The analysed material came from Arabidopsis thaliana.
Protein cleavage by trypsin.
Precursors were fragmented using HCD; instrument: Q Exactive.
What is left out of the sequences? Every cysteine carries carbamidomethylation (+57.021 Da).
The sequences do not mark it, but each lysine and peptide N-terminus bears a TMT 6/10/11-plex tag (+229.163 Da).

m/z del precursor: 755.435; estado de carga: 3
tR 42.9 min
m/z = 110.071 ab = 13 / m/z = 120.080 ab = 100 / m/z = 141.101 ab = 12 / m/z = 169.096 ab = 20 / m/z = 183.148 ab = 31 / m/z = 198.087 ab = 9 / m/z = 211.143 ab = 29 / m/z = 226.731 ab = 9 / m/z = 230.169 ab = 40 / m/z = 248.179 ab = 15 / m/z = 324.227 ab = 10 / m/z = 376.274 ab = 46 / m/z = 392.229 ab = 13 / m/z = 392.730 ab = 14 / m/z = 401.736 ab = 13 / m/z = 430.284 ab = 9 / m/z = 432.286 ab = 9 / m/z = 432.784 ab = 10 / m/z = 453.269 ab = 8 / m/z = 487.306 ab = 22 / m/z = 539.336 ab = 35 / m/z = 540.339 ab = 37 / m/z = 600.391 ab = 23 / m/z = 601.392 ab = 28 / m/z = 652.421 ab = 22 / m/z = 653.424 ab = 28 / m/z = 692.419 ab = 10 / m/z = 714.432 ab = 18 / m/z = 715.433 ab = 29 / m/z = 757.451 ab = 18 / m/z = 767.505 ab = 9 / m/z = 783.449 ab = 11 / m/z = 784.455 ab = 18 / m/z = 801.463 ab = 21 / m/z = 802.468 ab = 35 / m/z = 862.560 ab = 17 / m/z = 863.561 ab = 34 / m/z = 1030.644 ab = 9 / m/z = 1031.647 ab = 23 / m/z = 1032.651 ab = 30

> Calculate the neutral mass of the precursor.
2263.283 Da; that is (m/z − 1.00728) times 3.

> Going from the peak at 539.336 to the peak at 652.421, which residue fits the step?
The step is 113.085; leucine or isoleucine (L/I) has residue mass 113.084 and matches it.

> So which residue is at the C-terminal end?
That is lysine (K).

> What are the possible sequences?
- SIGINSFGASAPAPLLYK [99%]

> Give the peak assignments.
- 120.08: Imm-F
- 230.17: cleaved tag
- 324.23: internal PLL
- 376.27: y1
- 430.28: b2
- 487.31: b3
- 539.34: y2
- 600.39: b4
- 652.42: y3
- 714.43: b5
- 783.45: b6-H2O
- 801.46: b6
- 862.56: y5
- 1030.64: y7